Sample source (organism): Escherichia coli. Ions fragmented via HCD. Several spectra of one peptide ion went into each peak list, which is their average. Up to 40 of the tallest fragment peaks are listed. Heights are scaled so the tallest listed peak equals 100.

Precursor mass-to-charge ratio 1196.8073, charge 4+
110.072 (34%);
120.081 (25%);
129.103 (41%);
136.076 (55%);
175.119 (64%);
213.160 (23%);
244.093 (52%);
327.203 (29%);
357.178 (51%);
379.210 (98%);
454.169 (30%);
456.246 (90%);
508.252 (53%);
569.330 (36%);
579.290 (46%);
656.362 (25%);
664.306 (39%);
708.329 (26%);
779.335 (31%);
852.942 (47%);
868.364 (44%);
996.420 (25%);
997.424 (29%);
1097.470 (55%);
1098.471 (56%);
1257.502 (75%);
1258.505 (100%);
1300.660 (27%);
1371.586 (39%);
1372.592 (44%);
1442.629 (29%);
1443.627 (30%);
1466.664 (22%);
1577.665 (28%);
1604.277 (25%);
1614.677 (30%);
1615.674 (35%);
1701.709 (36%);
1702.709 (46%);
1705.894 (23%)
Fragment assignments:
110.072,immonium H
120.081,immonium F
129.103,y1-H2O
136.076,immonium Y
454.169,b4
664.306,b6
779.335,b7
852.942,y14(2+)
1300.660,y10
1577.665,b14
1604.277,y28(2+)
Peptide matches:
  HSDNPLN[Deamidated]GYSIC[Carbamidomethyl]AFPDAADKQTPDIGYMPGHLTWYFGEELKK, 60%